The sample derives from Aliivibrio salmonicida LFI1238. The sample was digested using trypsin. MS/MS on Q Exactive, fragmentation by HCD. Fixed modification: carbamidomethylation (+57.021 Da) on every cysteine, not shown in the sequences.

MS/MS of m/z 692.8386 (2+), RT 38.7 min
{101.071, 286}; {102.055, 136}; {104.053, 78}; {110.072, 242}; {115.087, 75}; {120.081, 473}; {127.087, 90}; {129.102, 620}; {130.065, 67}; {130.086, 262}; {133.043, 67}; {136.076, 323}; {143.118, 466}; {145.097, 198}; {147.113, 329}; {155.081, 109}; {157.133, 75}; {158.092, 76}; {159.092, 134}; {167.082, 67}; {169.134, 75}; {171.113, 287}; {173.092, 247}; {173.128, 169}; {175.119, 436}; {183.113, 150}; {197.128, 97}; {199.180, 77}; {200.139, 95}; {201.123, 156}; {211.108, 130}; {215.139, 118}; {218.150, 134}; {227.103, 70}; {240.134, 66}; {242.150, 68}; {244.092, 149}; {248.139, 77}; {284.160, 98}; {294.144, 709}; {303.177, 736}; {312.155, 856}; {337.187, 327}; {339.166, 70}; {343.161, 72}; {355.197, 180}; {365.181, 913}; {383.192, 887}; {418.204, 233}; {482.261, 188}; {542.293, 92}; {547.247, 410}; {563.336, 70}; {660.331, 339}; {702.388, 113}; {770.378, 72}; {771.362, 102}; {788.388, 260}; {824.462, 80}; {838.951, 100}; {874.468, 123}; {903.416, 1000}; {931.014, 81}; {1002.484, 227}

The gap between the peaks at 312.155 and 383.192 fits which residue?
Gap of 71.037 observed, consistent with residue mass 71.037 for alanine (A).

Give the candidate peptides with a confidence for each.
[-17.0265]-QVTAVDQIEDGAR
Estimated confidence: 0.99

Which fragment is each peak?
imm Q at 101.07; imm E at 102.06; int(AV-CO) at 143.12; int(TA-CO) at 145.10; int(TA-H2O) at 155.08; y1-NH3 at 158.09; int(AV) at 171.11; int(TA) at 173.09; int(VT-CO) at 173.13; y1 at 175.12; a2 at 183.11; int(VT) at 201.12; b2 at 211.11; int(QI) at 242.15; int(DQ) at 244.09; a3 at 284.16; b3-H2O at 294.14; y3 at 303.18; b3 at 312.16; int(VDQ) at 343.16; a4 at 355.20; b4-H2O at 365.18; b4 at 383.19; y4 at 418.20; b5 at 482.26; y5 at 547.25; y6 at 660.33; y7-H2O at 770.38; y7-NH3 at 771.36; y7 at 788.39; y8 at 903.42; y9 at 1002.48

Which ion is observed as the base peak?
m/z 903.416 is labelled y8, which refers to the last 8 residues (DQIEDGAR), charge 1+.

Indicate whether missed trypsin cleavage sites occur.
None were missed.

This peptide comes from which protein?
Lipoprotein (metQ, B6EHZ4), residues 120 to 132.